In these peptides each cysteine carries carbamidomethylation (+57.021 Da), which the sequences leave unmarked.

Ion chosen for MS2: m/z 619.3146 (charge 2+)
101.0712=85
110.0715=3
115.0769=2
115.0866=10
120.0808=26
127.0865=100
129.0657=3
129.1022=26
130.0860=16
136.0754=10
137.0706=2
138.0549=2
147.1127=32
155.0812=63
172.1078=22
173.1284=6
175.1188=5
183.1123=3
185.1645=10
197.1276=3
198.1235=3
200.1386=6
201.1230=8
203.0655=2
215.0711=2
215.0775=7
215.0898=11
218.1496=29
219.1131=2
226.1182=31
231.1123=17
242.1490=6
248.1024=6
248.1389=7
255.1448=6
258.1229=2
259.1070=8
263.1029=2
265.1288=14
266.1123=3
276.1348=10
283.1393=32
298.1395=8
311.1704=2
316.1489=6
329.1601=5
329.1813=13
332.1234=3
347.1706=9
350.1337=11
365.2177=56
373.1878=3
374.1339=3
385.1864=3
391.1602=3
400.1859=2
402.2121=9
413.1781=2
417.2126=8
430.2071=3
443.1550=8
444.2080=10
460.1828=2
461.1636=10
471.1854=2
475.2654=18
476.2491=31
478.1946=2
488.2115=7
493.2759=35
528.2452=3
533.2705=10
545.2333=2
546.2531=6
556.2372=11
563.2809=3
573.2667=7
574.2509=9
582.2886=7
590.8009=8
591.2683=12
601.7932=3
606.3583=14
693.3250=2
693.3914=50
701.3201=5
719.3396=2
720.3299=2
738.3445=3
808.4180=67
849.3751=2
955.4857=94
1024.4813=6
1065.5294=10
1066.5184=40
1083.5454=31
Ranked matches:
1. GPQFN[Deamidated]SIQFAK	confident, 99%
Modifications: deamidation on N5 | Monoisotopic mass: 1236.6139 Da | Intensity explained: 81% | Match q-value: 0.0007 | Order not fixed by the main ion series: none
Assigned peaks: 101.0712 -> imm Q | 120.0808 -> imm F | 127.0865 -> a2 | 129.1022 -> y1-H2O | 130.0860 -> y1-NH3 | 137.0706 -> b2-H2O | 147.1127 -> y1 | 155.0812 -> b2 | 198.1235 -> int. PQ-CO | 200.1386 -> y2-H2O | 201.1230 -> y2-NH3 | 203.0655 -> int. N[Deamidated]S | 218.1496 -> y2 | 219.1131 -> int. FA | 226.1182 -> int. PQ | 242.1490 -> int. IQ | 248.1389 -> int. QF-CO | 255.1448 -> a3 | 263.1029 -> int. FN[Deamidated] | 265.1288 -> b3-H2O | 266.1123 -> b3-NH3 | 276.1348 -> int. QF | 283.1393 -> b3 | 298.1395 -> int. N[Deamidated]SI-H2O | 311.1704 -> int. SIQ-H2O | 316.1489 -> int. N[Deamidated]SI | 329.1813 -> int. SIQ | 332.1234 -> int. FN[Deamidated]S-H2O | 347.1706 -> int. QFA | 350.1337 -> int. FN[Deamidated]S | 365.2177 -> y3 | 373.1878 -> int. PQF | 391.1602 -> int. QFN[Deamidated] | 402.2121 -> a4 | 413.1781 -> b4-NH3 | 430.2071 -> b4 | 444.2080 -> int. N[Deamidated]SIQ | 475.2654 -> y4-H2O | 476.2491 -> y4-NH3 | 478.1946 -> int. QFN[Deamidated]S | 488.2115 -> int. PQFN[Deamidated] | 493.2759 -> y4 | 533.2705 -> y9-H2O^2 | 545.2333 -> b5 | 582.2886 -> y10-NH3^2 | 590.8009 -> y10^2 | 606.3583 -> y5 | 693.3914 -> y6 | 808.4180 -> y7 | 955.4857 -> y8 | 1065.5294 -> y9-H2O | 1066.5184 -> y9-NH3 | 1083.5454 -> y9

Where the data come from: The digestion used trypsin.